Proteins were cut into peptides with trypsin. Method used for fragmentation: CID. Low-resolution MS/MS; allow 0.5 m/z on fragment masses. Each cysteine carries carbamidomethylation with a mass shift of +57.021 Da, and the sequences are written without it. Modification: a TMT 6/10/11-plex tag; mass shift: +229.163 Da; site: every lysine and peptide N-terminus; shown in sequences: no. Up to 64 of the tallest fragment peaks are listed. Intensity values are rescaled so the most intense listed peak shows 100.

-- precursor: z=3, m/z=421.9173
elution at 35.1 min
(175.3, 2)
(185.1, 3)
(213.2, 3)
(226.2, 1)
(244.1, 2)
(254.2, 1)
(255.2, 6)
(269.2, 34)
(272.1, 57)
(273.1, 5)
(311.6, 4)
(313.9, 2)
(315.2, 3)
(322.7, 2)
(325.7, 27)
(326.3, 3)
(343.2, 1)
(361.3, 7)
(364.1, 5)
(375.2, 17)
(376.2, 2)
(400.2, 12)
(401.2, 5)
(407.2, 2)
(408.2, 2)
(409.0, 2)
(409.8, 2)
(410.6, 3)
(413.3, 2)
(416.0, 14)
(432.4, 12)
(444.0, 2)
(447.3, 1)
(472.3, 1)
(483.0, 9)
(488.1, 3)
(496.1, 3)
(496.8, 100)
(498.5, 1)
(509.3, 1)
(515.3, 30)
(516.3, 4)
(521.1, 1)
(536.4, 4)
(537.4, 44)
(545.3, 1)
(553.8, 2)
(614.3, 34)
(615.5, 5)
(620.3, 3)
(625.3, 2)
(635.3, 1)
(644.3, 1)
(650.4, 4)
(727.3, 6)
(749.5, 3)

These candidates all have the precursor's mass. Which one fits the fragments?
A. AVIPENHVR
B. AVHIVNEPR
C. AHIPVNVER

AVHIVNEPR (B).

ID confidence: firm
Identified fragments: 175.3 [y1], 269.2 [b3(2+)], 272.1 [y2], 325.7 [b4(2+)], 364.1 [y6(2+)], 375.2 [b5(2+)], 400.2 [b2], 416.0 [p-H2O(3+)], 432.4 [b6(2+)], 496.8 [b7(2+)], 515.3 [y4], 516.3 [y4 13C], 537.4 [b3], 614.3 [y5], 650.4 [b4], 727.3 [y6], 749.5 [b5]